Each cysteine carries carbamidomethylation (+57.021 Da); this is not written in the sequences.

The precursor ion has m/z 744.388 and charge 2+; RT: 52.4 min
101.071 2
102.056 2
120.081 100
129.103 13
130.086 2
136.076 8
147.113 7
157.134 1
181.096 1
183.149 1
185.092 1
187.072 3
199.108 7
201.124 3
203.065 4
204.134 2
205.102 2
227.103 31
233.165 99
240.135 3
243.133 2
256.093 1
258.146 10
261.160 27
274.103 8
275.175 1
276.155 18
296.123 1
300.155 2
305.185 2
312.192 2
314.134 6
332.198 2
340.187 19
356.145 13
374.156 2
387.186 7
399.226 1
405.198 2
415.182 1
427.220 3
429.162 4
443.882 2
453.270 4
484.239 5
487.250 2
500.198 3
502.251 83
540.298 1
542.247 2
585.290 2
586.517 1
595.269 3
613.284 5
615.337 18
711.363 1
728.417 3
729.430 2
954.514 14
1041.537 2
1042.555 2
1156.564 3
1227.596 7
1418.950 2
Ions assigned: 147.113 is y1; 276.155 is y2; 405.198 is y3; 502.251 is y4; 615.337 is y5; 728.417 is y6; 954.514 is y8; 1041.537 is y9; 1156.564 is y10; 1227.596 is y11; 261.160 is b2; 332.198 is b3; 129.103 is y1-H2O; 130.086 is y1-NH3; 258.146 is y2-H2O; 387.186 is y3-H2O; 484.239 is y4-H2O; 233.165 is a2; 185.092 is int. SP; 187.072 is int. AD; 199.108 is int. PE-CO; 203.065 is int. DS; 227.103 is int. PE; 243.133 is int. EI; 256.093 is int. ADS-H2O; 274.103 is int. ADS; 296.123 is int. SPE-H2O; 300.155 is int. IAD; 314.134 is int. SPE; 340.187 is int. PEI; 356.145 is int. PEE; 427.220 is int. SPEI; 429.162 is int. DSPE; 453.270 is int. PEIL; 102.056 is immonium E; 120.081 is immonium F
Interpretation: FIADSPEILPEEK
How sure: 0.99
Mods: none
Monoisotopic mass: 1486.7555 Da
Share of listed intensity explained: 90%
Cleavages seen: 10 of 12
Observed mass: 1486.761 Da
Order taken from the database: F1-I2, P6-E7

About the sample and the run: Sample conditions: material: cell pellet. Enzyme used for proteolysis: trypsin. MS/MS acquired on Q Exactive.